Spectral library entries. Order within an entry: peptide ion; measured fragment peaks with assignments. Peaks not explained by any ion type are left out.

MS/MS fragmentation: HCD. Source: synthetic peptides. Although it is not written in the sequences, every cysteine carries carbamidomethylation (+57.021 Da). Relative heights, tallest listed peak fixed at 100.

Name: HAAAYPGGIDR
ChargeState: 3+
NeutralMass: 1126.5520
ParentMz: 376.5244
mz: [110.071,112.087,115.087,127.087,136.076,143.082,143.118,155.081,157.109,158.092,171.113,175.119,181.108,209.103,212.103,214.118,228.135,229.116,252.145,262.130,272.136,273.119,280.140,286.140,290.146,299.150,307.666,323.183,325.187,333.167,343.161,351.177,386.203,403.231,460.251,486.246,499.262,500.246,514.241,517.273,596.317,597.300,614.325]
rel: [47,4,3,4,100,2,6,6,1,11,2,53,19,55,12,3,3,3,2,39,2,18,46,1,8,1,5,8,2,2,3,51,2,2,17,10,1,6,12,74,1,2,15]
assignment: ["H immonium","R-NH3 immonium","int AA-CO","int PG-CO","Y immonium","int AA","int GI-CO","int PG","y1-H2O","y1-NH3","int GI","y1","a2","b2","int PGG","int AAA","int GGI","int ID","a3","b3-H2O","y2-H2O","y2-NH3","b3","int GID","y2","y6-NH3^2+","y6^2+","a4","int PGGI","b4-H2O","int GGID","b4","y3-NH3","y3","y4","a5","y5-H2O","y5-NH3","b5","y5","y6-H2O","y6-NH3","y6"]
Assignment confidence: 0.99

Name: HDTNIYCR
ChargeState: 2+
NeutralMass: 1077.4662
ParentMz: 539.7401
mz: [110.071,133.043,136.076,158.092,175.119,216.097,225.098,235.083,253.093,318.122,324.102,329.181,331.125,335.149,354.140,444.206,481.188,498.214,531.231,581.264,611.295,725.337,808.375,809.361,826.387,923.405,924.396,941.416]
rel: [100,2,3,3,15,3,3,3,46,8,2,2,2,4,2,2,5,7,3,2,15,6,2,2,26,4,6,27]
assignment: ["H immonium","C(cam) immonium","Y immonium","y1-NH3","y1","int TN","a2","b2-H2O","b2","y2-NH3","int YC","int TNI","int DTN","y2","b3","int DTNI","y3-NH3","y3","parent-NH3^2+","b5","y4","y5","y6-H2O","y6-NH3","y6","y7-H2O","y7-NH3","y7"]
Assignment confidence: 0.99

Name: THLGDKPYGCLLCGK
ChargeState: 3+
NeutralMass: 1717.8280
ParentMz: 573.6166
mz: [110.071,129.102,130.087,133.043,147.113,186.123,204.134,211.119,218.060,221.104,223.155,233.128,239.114,244.129,251.150,261.123,286.140,301.150,308.171,331.142,334.187,346.155,347.139,352.198,364.165,375.200,414.236,423.197,456.732,477.250,524.246,534.255,539.935,565.260,567.614,590.336,598.302,621.801,652.342,655.817,675.326,678.345,684.326,704.344,731.863,732.359,740.869,750.361,807.386,970.450,1067.502]
rel: [9,45,4,4,7,3,15,11,2,6,4,6,100,10,5,3,4,5,2,3,3,2,2,27,27,3,6,2,3,12,7,20,53,6,8,8,16,7,5,3,2,2,41,4,3,3,79,8,27,15,52]
assignment: ["H immonium","y1-H2O","y1-NH3","C(cam) immonium","y1","y2-H2O","y2","a2","int GC","b2-H2O","int HL-CO","int PY-CO","b2","int DK","int HL","int PY","int LGD","int GDK","int HLG","int GCL","b3-H2O","y3-H2O","y3-NH3","b3","y3","b7^2+","int LGDK","int HLGD","b8^2+","y4","b5","y9^2+","y14^3+","b10^2+","parent-H2O^3+","y5","y10^2+","b11^2+","b6","y11^2+","y12-H2O^2+","b12^2+","y12^2+","int PYGCLL","y13-H2O^2+","y13-H2O^2+ isotope","y13^2+","y6","y7","y8","y9"]
Assignment confidence: 0.99

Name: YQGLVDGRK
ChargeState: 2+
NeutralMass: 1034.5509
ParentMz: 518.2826
mz: [129.102,136.076,143.118,147.112,171.113,214.130,264.134,270.182,275.102,287.668,292.129,299.172,332.124,343.207,349.150,360.235,372.721,427.746,428.240,434.240,436.719,457.252,458.235,462.236,475.263,556.322,557.304,574.330,687.415,726.423,744.436,854.481,855.468,872.493]
rel: [2,100,2,1,2,1,3,1,13,2,21,2,2,4,18,42,2,11,15,2,2,2,3,1,18,2,2,23,9,5,88,1,13,6]
assignment: ["y1-H2O","Y immonium","int GL-CO","y1","int GL","int GR","a2","int GLV","b2-NH3","y5^2+","b2","int QGL","b3-NH3","y3-NH3","b3","y3","y7^2+","y8-H2O^2+","y8-NH3^2+","a4","b8-NH3^2+","y4-H2O","y4-NH3","b4","y4","y5-H2O","y5-NH3","y5","y6","y7-H2O","y7","y8-H2O","y8-NH3","y8"]
Assignment confidence: 0.99